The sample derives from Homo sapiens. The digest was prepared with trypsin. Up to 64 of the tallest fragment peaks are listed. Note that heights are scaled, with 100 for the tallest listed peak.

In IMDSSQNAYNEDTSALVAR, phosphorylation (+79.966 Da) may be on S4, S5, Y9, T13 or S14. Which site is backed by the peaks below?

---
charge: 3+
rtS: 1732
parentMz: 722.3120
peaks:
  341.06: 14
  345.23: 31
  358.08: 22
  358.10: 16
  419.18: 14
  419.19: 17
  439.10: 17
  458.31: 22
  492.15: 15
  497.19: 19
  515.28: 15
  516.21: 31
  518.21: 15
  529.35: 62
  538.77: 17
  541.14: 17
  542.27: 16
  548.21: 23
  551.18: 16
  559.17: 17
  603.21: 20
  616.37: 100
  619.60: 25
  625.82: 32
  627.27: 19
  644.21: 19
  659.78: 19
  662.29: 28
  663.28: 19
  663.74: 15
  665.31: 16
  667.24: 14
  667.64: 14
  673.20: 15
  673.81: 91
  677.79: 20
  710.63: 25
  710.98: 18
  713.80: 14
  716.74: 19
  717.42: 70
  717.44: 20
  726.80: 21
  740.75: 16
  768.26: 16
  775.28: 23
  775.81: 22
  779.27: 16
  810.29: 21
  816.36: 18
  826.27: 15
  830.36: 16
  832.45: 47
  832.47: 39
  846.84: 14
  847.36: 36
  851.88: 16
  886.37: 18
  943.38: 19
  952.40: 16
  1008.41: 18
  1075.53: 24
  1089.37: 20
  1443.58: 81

The modification is located at Y9, i.e. IMDSSQNAY[+79.9663]NEDTSALVAR. With the modification on Y9 there is a fit to y11(2+) at 659.78, b6 at 662.29 and b8 at 847.36; with it on S5 there is not. Agreement with y7 at 717.42, y8 at 832.45 and y10 at 1075.53 is found for Y9 but not for T13. The ions y11(2+) at 659.78, b6 at 662.29 and b8 at 847.36 fit Y9 and not S4.

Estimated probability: 99%
Fragment ions:
- 345.23: y3
- 458.31: y4
- 516.21: b5-H2O
- 529.35: y5
- 616.37: y6
- 659.78: y11(2+)
- 662.29: b6
- 717.42: y7
- 816.36: y14(2+)
- 832.45: y8
- 847.36: b8
- 952.40: y17-NH3(2+)
- 1075.53: y10